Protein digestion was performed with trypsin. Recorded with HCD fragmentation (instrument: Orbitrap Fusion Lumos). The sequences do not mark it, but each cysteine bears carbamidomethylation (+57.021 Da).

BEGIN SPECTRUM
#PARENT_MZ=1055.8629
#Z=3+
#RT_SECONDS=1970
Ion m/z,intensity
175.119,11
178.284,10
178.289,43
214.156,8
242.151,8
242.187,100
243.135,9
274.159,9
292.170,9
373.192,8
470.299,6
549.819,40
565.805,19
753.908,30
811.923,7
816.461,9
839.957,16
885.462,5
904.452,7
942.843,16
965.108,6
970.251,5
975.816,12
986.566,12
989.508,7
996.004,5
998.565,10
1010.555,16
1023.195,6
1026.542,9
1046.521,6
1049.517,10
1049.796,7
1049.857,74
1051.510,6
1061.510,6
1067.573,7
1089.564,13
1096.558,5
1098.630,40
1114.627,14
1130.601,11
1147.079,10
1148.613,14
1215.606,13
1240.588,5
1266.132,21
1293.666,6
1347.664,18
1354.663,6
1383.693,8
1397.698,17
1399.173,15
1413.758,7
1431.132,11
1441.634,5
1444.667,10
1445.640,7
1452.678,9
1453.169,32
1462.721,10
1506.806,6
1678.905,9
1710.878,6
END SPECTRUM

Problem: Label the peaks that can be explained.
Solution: 175.119 is y1+ +R | 816.461 is y7+ | 986.566 is y9+ +AV | 1114.627 is y10+ +Q | 1506.806 is y14+ | 753.908 is y14++ | 904.452 is y17++ +GED | 989.508 is y19++ +GL | 1089.564 is y21++ +SI | 1147.079 is y22++ +D | 1215.606 is y23++ +H | 1266.132 is y24++ +T | 1347.664 is y25++ +Y | 1462.721 is y27++ +MV | 242.151 is b2+ +QI | 373.192 is b3+ +M | 1397.698 is b13-H2O+ | 214.156 is a2+ | 1049.857 is precursor-H2O+++

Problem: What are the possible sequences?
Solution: QIMVYTHDSIGLGEDGPTHQAVEQLASLR
Certainty: very strong, 99%
Other candidates: none in contention

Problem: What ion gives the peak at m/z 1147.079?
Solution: The m/z 1147.079 peak is y22++, meaning the last 22 residues (DSIGLGEDGPTHQAVEQLASLR), charge 2+.

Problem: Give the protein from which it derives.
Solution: Transketolase 2 (tktB, P33570), residues 454 to 482.